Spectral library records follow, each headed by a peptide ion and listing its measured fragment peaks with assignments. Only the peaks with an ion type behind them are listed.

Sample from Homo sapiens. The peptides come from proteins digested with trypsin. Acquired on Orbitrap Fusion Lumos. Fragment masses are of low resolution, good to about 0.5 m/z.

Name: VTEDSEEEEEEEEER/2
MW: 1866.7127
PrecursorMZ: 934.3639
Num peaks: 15
173.1 33 a2
175.1 86 y1
183.0 77 b2-H2O
201.0 45 b2
304.0 89 y2
312.0 27 b3-H2O
433.3 57 y3
562.2 25 y4
691.2 61 y5
820.1 77 y6
901.1 20 b8-H2O
949.0 57 y7
1061.2 28 y8-NH3
1207.2 100 y9
1208.3 29 y9 isotope
Confidence: 99%